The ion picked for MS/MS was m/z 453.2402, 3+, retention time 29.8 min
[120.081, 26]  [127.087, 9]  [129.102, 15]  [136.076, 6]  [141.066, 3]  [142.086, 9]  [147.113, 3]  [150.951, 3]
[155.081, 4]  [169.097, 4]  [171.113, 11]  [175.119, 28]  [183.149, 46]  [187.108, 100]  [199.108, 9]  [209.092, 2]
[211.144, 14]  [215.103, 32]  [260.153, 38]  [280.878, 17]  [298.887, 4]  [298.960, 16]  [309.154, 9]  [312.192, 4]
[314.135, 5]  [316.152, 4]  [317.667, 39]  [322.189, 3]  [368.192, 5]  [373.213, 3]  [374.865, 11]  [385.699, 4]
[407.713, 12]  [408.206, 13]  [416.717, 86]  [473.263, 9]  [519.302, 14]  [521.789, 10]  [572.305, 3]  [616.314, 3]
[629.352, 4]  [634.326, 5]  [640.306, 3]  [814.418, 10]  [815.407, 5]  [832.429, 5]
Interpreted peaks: int(TP-CO) 171.11, y_1 175.12, int(PI-CO) 183.15, a_2 187.11, int(TP) 199.11, int(PI) 211.14, b_2 215.10, y_4²⁺ 260.15, y_5-NH3²⁺ 309.15, int(TPI) 312.19, int(PTD) 314.14, b_3 316.15, y_5²⁺ 317.67, y_6²⁺ 368.19, y_7-H2O²⁺ 407.71, y_7-NH3²⁺ 408.21, y_7²⁺ 416.72, y_8²⁺ 473.26, y_4 519.30, y_9²⁺ 521.79, y_10²⁺ 572.31, y_5-H2O 616.31, y_5 634.33, y_7-H2O 814.42, y_7-NH3 815.41, y_7 832.43
Proposed peptides:
1. DVTPIPTDSTRR, confident, 99%
Elemental formula: C56H96N18O21
Calculated mass: 1356.6997 Da
Mass error: -0.7 ppm
Intensity explained: 78%
Cleavages seen: 8 of 11
Measured neutral mass: 1356.699 Da
Peptide ends: one end was not made by the enzyme
Residues the ladder does not order: D1-V2, S9-R11

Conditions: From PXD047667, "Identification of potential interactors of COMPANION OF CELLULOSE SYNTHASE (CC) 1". This one is from Arabidopsis thaliana. Conditions of this sample: material: seedlings; time: 10 days growth; medium: liquid half-strength Murashige and Skoog with 1% sucrose; extract: microsomal fraction, anti-GFP immunoprecipitation. Digestion was done with trypsin. Mass spectrometer: Q Exactive HF. Fragmentation method: HCD.